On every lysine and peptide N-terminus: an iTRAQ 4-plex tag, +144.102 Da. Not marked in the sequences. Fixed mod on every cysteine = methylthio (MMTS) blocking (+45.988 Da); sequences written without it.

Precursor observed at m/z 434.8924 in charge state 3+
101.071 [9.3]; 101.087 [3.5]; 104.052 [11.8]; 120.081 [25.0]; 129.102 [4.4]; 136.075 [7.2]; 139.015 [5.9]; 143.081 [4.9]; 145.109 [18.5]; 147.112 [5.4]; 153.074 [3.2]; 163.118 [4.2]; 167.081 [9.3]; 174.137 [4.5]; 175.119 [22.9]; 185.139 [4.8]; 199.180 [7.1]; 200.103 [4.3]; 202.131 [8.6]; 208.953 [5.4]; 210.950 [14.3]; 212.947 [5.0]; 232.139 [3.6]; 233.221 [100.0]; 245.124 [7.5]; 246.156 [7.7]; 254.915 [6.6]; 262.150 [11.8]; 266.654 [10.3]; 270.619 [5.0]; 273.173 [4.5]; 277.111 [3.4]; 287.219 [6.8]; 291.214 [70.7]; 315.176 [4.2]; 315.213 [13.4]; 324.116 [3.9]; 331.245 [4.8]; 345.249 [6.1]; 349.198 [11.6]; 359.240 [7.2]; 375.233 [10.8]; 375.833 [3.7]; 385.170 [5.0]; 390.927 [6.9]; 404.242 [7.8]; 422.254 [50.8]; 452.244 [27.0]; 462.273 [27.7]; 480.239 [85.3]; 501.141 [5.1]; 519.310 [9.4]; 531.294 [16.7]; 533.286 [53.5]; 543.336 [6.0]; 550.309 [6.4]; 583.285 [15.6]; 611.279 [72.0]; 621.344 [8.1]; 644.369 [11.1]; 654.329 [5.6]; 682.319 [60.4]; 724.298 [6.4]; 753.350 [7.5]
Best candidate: FGMMAAQMK (confidence 99%)
PTMs: only the fixed ones
Mass error: +1.2 ppm
Share of listed intensity explained: 56%
Backbone bonds with an ion: 7 of 8
Neutral mass: 1301.655 Da
Order taken from the database: F1-G2
Fragment ions:
imm. Q: 101.071
imm. M: 104.052
imm. F: 120.081
AA internal: 143.081
tag ion: 145.109
AQ internal: 200.103
y1: 291.214
b2: 349.198
y2-H2O: 404.242
y2: 422.254
a3: 452.244
b3: 480.239
y3-NH3: 533.286
y3: 550.309
a4: 583.285
b4: 611.279
y4: 621.344
b5: 682.319
b6: 753.350

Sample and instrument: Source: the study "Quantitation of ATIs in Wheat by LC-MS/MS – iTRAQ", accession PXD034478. Organisms in this study: Triticum aestivum and Triticum turgidum subsp. durum. Experimental condition: material: wholemeal flour (grain); extract: total extractable protein (50% 1-propanol, Tris-HCl, DTT), tryptic peptides; itraq mix: control cultivar (114, 116) and ATI-silenced line (115, 117). Digestion: trypsin. Acquisition was done on Q Exactive HF.